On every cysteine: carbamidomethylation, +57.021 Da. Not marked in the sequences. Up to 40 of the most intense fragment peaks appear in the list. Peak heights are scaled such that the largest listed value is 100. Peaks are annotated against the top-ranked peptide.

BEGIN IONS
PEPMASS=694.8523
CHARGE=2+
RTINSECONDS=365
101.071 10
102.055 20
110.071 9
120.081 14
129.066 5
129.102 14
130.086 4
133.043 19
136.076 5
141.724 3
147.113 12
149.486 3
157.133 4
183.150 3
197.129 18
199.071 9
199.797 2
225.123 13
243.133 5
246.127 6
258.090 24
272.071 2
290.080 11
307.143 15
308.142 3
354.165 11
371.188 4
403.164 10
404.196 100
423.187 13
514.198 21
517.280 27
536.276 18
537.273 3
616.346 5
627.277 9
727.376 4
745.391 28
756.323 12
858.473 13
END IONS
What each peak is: 147.113 is y1 | 307.143 is y2 | 404.196 is y3 | 517.280 is y4 | 616.346 is y5 | 745.391 is y6 | 858.473 is y7 | 371.188 is b3 | 129.102 is y1-H2O | 130.086 is y1-NH3 | 727.376 is y6-H2O | 225.123 is b2-NH3 | 354.165 is b3-NH3 | 514.198 is b4-NH3 | 627.277 is b5-NH3 | 756.323 is b6-NH3 | 101.071 is a1 | 243.133 is internal-IE | 258.090 is internal-PC | 272.071 is internal-EC-H2O | 290.080 is internal-EC | 403.164 is internal-IEC | 102.055 is imm E | 133.043 is imm C(cam)
Call: QIECIEVLPCK
Confidence: 99%
Alternatives: none close
PTMs: only the fixed ones
Chemical formula: C59H101N15O19S2
Backbone bonds with an ion: 8 of 10
Source protein: Glucokinase (glk, A0A1Q2QKB4)
Stretches of unproven order: Q1-E3

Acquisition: Enzyme: trypsin.